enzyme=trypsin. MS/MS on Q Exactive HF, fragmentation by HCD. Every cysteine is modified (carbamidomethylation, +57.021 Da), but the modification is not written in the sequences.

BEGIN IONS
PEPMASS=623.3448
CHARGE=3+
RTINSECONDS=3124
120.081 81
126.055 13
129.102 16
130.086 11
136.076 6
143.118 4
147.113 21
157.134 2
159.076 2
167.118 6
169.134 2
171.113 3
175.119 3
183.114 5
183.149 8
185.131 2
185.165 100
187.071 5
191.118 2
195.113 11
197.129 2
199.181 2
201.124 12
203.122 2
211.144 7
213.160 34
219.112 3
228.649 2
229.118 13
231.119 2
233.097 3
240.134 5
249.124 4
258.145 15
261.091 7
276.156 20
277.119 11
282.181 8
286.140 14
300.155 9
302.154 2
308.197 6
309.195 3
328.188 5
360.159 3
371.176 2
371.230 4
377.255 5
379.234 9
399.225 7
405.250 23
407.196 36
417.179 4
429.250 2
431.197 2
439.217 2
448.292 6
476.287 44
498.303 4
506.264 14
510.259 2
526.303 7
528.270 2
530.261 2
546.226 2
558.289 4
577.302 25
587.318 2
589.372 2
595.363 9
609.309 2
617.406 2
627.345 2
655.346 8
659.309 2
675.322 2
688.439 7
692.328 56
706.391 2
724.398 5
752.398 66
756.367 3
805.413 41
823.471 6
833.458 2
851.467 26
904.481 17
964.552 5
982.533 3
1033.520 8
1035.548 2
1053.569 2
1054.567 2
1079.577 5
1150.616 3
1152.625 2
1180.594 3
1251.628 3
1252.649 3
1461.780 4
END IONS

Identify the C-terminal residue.
Residue: lysine (K).

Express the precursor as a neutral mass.
1867.013 Da, from (m/z − 1.00728) × 3.

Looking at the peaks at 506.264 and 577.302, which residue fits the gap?
Gap 71.038: alanine (A), residue mass 71.037.

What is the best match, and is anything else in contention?
1. LVPPPLEFAVLDAVMEK (very high, 99%)

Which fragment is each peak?
immonium F (120.081), y1-H2O (129.102), y1-NH3 (130.086), int AV-CO (143.118), y1 (147.113), int DA-CO (159.076), int PP-CO (167.118), int VP-CO (169.134), int AV (171.113), int PL-CO (183.149), a2 (185.165), int DA (187.071), int FA-CO (191.118), int PP (195.113), int VP (197.129), int LD-CO (201.124), int PL (211.144), b2 (213.160), int FA (219.112), int LD (229.118), int ME-CO (233.097), int EF-CO (249.124), y2-H2O (258.145), int ME (261.091), y2 (276.156), int EF (277.119), int DAV (286.140), int LDA (300.155), int AVM (302.154), int PPL (308.197), int VLD (328.188), int VME (360.159), int AVLD (399.225), int PPPL (405.250), y3 (407.196), int DAVM (417.179), int AVME (431.197), y4 (506.264), int PLEFA (558.289), y5 (577.302), b6 (617.406), int PPLEFA (655.346), y6 (692.328), y7 (805.413), y8 (904.481), b9 (964.552), y11 (1251.628)

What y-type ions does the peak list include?
y1, y2, y3, y4, y5, y6, y7, y8 and y11.

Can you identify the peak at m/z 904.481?
That's y8 at m/z 904.481, in other words the last 8 residues (VLDAVMEK), charge 1+.

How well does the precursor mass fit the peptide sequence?
The mass error is -2.1 ppm, as the calculated m/z is 623.3461.